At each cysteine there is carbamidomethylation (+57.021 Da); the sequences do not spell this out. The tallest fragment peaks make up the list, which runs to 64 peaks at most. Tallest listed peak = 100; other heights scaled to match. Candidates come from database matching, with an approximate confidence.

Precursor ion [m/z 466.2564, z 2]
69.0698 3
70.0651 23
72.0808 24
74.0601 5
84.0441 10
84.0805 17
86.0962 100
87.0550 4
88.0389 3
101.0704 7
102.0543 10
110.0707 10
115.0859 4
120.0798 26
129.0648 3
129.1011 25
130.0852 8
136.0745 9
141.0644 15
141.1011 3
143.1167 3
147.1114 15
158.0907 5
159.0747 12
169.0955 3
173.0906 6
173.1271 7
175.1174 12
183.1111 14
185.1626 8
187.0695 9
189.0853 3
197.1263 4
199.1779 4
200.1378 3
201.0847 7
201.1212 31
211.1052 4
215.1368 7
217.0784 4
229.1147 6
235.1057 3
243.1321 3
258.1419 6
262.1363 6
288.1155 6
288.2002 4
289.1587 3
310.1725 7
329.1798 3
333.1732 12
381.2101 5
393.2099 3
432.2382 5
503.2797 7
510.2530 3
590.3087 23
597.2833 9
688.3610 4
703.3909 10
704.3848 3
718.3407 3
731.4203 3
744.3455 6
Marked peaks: 147.1114 = y1+, 262.1363 = y2+, 333.1732 = y3+, 432.2382 = y4+, 503.2797 = y5+, 590.3087 = y6+, 703.3909 = y7+, 229.1147 = b2+, 129.1011 = y1-H2O+, 130.0852 = y1-NH3+, 211.1052 = b2-H2O+, 102.0543 = a1+, 201.1212 = a2+, 141.0644 = int. SA-H2O, 159.0747 = int. SA, 258.1419 = int. SAV, 329.1798 = int. SAVA, 72.0808 = V immonium, 84.0441 = E-H2O immonium, 84.0805 = K-NH3 immonium, 86.0962 = L/I immonium, 88.0389 = D immonium
Peptide: EVISAVADK, confident, 99%
PTMs: none; Elemental formula: C40H70N10O15; Theoretical neutral mass: 930.5022 Da; Mass error: -4.3 ppm; Explained intensity: 57%; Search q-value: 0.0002; Order not shown by the fragments: E1-V2
Probably mixed in: ADFSEAYK/2 at m/z 465.71, with 187.0695 = b2+, 310.1725 = y2+, 381.2101 = y3+, 510.2530 = y4+, 597.2833 = y5+, 744.3455 = y6+

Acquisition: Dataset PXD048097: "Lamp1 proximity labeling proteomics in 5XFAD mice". The sample is from Mus musculus. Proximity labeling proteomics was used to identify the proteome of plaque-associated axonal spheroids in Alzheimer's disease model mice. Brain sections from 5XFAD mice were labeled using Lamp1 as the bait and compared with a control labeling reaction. Proteolytic enzyme: trypsin. For these measurements the instrument was Q Exactive and fragmentation was done by HCD.